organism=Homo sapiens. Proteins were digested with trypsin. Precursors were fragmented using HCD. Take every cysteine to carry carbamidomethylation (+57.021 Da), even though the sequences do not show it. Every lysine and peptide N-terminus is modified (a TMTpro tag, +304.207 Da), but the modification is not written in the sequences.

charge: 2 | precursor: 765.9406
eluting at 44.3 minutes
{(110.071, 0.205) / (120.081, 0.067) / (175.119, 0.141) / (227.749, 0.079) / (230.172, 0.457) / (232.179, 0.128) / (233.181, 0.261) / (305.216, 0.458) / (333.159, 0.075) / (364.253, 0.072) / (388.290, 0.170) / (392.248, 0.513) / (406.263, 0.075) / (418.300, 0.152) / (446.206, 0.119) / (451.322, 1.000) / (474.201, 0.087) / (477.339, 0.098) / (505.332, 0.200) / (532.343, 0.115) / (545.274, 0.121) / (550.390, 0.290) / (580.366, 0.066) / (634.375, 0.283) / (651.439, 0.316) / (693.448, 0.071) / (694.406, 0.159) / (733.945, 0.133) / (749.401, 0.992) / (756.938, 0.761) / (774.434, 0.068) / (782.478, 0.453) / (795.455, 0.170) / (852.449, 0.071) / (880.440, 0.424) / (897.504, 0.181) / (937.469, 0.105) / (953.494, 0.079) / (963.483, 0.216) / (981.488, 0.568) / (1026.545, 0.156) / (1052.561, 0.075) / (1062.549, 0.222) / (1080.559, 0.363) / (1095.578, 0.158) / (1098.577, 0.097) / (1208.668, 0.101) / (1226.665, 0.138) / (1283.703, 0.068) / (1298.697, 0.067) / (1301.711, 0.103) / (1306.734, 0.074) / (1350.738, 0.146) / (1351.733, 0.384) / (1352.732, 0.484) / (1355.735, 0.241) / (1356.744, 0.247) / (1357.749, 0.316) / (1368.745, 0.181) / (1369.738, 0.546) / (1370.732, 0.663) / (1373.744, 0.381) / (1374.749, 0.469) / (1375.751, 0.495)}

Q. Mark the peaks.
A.
whole tag 305.216
a1 364.253
b1 392.248
y1 451.322
a2 477.339
b2 505.332
y2 550.390
b3 634.375
y3 651.439
b4 749.401
parent-H2O 2+ 756.938
y4 782.478
a5 852.449
b5 880.440
y5 897.504
a6 953.494
b6-H2O 963.483
b6 981.488
y6 1026.545
a7 1052.561
b7-H2O 1062.549
b7 1080.559

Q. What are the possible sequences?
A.
* SIEDMTVK [firm]

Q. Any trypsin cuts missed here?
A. Missed cleavages: none.

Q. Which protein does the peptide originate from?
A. CAP-Gly domain-containing linker protein 1 (CLIP1, P30622), residues 978 to 985.

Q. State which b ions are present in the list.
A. b1, b2, b3, b4, b5, b6 and b7.